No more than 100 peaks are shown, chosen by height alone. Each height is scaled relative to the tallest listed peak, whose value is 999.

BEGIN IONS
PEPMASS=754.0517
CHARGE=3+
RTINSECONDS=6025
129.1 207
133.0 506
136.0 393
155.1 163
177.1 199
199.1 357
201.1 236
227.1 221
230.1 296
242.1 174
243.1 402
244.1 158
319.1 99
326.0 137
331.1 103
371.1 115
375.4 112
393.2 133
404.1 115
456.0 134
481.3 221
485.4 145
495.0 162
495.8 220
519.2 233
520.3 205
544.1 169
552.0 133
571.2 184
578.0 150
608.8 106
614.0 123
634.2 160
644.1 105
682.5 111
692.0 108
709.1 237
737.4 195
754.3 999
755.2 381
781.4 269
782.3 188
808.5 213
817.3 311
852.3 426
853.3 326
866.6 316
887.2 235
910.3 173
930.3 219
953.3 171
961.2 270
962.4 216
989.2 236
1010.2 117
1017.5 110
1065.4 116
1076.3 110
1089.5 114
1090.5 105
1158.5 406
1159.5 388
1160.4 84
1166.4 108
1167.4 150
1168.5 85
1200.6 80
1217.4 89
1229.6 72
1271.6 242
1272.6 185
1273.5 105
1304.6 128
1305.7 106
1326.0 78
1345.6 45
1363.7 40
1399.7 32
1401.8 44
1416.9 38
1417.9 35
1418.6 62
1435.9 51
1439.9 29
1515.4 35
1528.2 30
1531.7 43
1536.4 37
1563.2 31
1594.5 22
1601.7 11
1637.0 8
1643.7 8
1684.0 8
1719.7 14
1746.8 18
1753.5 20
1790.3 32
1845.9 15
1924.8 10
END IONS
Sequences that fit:
#1 SRVDLMDILDLHAFDSLSGR (confidence 99%)
Theoretical neutral mass: 2259.1318 Da | Precursor mass error: +0.7 ppm | Matched intensity: 21% | Cleavages seen: 11 of 19 | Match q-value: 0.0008 | Neutral mass: 2259.133 Da | Order not shown by the fragments: S1-L5, M6-D7, S16-L17, S18-R20
What each peak is: 319.1 = y3, 519.2 = y5, 634.2 = y6, 781.4 = y7, 852.3 = y8, 989.2 = y9, 552.0 = y10 2+, 1217.4 = y11, 571.2 = b5, 817.3 = b7, 930.3 = b8, 1158.5 = b10, 1271.6 = b11, 326.0 = b3-NH3, 1924.8 = b17-NH3, 1272.6 = b11 13C

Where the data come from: Material from Xenopus laevis was analysed. The sample: material: egg extract; extract: biotinylated H3.3 N-terminal tail peptide pull-down, streptavidin beads. Protein cleavage by trypsin. Instrument = Orbitrap Fusion; fragmentation = HCD. Expect fragment mass errors of up to 0.5 m/z.